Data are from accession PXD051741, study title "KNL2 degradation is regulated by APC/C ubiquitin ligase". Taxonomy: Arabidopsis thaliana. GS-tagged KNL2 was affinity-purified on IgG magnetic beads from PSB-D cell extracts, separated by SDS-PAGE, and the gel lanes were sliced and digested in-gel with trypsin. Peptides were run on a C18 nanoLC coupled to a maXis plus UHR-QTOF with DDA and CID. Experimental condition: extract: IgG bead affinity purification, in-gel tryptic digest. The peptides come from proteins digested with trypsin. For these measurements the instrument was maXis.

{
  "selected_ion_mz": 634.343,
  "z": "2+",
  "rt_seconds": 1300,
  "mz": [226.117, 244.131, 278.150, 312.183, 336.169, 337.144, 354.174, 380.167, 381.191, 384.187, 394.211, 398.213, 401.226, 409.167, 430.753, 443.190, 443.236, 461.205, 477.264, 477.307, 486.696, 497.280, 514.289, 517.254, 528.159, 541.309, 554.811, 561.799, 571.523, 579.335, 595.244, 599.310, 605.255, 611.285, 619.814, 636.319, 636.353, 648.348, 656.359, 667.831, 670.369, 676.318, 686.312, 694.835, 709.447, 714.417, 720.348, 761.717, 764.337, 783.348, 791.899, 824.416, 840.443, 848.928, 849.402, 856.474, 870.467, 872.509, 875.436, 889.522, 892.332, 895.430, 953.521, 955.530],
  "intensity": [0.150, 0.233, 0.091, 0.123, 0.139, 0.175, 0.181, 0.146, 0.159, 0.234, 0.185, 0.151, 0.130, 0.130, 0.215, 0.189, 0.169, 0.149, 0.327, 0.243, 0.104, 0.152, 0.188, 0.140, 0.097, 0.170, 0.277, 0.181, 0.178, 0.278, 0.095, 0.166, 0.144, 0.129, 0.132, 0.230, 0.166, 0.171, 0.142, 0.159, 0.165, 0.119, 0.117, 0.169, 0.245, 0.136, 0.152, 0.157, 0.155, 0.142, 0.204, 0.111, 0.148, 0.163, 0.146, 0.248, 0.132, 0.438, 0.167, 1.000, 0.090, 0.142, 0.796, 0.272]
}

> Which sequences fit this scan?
{"GEKPM[Oxidation]IVVNHK": "very high"}

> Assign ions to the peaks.
889.522: y8-CH4SO | 953.521: y8 | 477.264: y8^2 | 579.335: y5-NH3 | 856.474: y7 | 709.447: y6 | 394.211: b4-H2O | 541.309: y9^2 | 381.191: y3-NH3 | 497.280: y4 | 398.213: y3 | 870.467: b8